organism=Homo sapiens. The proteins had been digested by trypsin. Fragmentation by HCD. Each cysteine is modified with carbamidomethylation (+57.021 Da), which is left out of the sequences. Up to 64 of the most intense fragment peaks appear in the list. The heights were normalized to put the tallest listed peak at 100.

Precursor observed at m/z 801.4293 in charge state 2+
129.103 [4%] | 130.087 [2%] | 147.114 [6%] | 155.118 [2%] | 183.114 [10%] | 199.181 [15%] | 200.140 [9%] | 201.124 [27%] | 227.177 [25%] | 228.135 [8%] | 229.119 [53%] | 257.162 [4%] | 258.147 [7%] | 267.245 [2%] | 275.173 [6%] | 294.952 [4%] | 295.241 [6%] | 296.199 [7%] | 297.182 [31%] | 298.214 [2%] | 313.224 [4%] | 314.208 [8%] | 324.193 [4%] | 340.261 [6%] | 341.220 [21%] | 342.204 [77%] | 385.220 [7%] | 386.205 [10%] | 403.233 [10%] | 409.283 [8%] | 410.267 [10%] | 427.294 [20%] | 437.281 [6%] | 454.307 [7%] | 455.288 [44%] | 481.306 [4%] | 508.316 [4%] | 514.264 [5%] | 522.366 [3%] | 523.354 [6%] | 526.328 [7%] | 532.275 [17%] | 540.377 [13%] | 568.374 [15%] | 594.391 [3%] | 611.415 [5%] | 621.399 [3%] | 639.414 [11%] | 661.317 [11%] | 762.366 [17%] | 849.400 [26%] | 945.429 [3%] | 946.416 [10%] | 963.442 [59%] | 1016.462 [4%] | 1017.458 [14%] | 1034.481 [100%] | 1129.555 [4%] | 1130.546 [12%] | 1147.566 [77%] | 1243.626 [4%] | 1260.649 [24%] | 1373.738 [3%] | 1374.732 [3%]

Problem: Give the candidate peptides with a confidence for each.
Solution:
1. N(deam)LLLLANSTEEQQK [confident, 99%]

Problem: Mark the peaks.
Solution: 129.103 -> y1-H2O; 130.087 -> y1-NH3; 147.114 -> y1; 199.181 -> int LL-CO; 201.124 -> a2; 227.177 -> int LL; 229.119 -> b2; 257.162 -> y2-H2O; 258.147 -> y2-NH3; 275.173 -> y2; 298.214 -> int LLA; 314.208 -> a3; 324.193 -> b3-H2O; 340.261 -> int LLL; 342.204 -> b3; 385.220 -> y3-H2O; 386.205 -> y3-NH3; 403.233 -> y3; 427.294 -> a4; 437.281 -> b4-H2O; 455.288 -> b4; 514.264 -> y4-H2O; 532.275 -> y4; 540.377 -> a5; 568.374 -> b5; 611.415 -> a6; 621.399 -> b6-H2O; 639.414 -> b6; 661.317 -> y5; 762.366 -> y6; 849.400 -> y7; 945.429 -> y8-H2O; 946.416 -> y8-NH3; 963.442 -> y8; 1016.462 -> y9-H2O; 1017.458 -> y9-NH3; 1034.481 -> y9; 1129.555 -> y10-H2O; 1130.546 -> y10-NH3; 1147.566 -> y10; 1243.626 -> y11-NH3; 1260.649 -> y11; 1373.738 -> y12; 1374.732 -> y12 13C